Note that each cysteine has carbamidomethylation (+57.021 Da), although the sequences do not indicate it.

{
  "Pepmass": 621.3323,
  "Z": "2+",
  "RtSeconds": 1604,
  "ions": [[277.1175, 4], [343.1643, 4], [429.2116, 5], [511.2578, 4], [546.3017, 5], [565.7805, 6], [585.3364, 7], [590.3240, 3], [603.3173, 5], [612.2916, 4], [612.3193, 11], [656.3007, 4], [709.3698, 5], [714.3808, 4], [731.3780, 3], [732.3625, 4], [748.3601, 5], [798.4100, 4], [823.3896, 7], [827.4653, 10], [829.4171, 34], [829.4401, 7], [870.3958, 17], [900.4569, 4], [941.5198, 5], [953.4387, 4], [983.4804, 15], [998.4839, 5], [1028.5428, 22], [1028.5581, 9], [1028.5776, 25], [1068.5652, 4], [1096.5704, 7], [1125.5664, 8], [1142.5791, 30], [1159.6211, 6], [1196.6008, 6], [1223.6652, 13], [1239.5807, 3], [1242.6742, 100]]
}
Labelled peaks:
y9	1142.5791
y8	1028.5428
parent-H2O 2+	612.3193
y6	827.4653
y9-NH3	1125.5664
y4	585.3364
internal NSNI	429.2116
y7	941.5198
b5-NH3	511.2578
y5	714.3808
Candidate: VNSNIEFYKK (0.99)
Modified residues: none; Chemical formula: C57H88N14O17; Calculated mass: 1240.6452 Da; Error: +3.9 ppm; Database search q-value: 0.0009; Species: Chryseobacterium nematophagum; Order taken from the database: F7-K10

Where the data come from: Material from Chryseobacterium nematophagum was analysed. Sample conditions: material: culture supernatant (secreted proteins); genotype: wild type; time: overnight culture; extract: TCA precipitation. The proteins had been digested by trypsin. MS instrument: timsTOF HT.